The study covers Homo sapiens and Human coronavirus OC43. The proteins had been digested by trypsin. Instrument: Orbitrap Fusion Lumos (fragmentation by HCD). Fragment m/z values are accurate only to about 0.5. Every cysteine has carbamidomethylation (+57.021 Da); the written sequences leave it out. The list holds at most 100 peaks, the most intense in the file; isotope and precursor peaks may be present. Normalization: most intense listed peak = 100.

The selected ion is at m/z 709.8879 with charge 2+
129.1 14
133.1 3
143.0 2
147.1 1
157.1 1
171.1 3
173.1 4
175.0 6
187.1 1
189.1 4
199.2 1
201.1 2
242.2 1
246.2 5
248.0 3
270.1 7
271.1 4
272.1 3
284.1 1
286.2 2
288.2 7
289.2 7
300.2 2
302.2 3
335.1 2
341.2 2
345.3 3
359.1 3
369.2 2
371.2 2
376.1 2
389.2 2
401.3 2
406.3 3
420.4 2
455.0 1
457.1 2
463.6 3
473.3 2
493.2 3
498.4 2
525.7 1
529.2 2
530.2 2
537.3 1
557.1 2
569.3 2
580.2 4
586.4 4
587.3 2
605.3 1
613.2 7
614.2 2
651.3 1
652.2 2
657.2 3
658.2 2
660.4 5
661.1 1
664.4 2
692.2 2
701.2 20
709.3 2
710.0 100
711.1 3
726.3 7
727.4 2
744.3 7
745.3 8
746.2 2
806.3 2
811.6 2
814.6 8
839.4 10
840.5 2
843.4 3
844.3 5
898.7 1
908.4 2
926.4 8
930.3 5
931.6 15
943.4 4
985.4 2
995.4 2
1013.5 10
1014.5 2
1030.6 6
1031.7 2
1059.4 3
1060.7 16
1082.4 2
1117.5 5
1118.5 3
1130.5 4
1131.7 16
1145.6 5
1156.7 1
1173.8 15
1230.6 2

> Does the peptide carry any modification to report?
The answer is no.

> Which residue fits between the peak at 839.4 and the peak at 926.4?
A gap of 87.0 fits serine (S), residue mass 87.0.

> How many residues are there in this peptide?
The peptide is 12 residues long.

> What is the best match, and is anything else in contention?
1. RLVEDILSSCKV: 99%

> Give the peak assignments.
[(129.1, "a1"), (242.2, "a2"), (246.2, "y2"), (270.1, "b2"), (341.2, "a3"), (369.2, "b3"), (389.2, "y3-NH3"), (406.3, "y3"), (420.4, "b7^2+"), (493.2, "y4"), (525.7, "y9^2+"), (580.2, "y5"), (613.2, "b5"), (614.2, "b5 isotope"), (651.3, "b11^2+"), (701.2, "precursor-H2O^2+"), (726.3, "b6"), (727.4, "b6 isotope"), (806.3, "y7"), (839.4, "b7"), (840.5, "b7 isotope"), (908.4, "b8-H2O"), (926.4, "b8"), (985.4, "a9"), (995.4, "b9-H2O"), (1013.5, "b9"), (1014.5, "b9 isotope")]

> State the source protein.
Maternal embryonic leucine zipper kinase (MELK, Q14680, Homo sapiens), residues 640 to 651.

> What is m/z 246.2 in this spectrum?
The signal at m/z 246.2 is annotated y2: the last 2 residues (KV), charge 1+.

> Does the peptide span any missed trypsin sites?
Yes, 2; the enzyme did not cut after R1 and K11.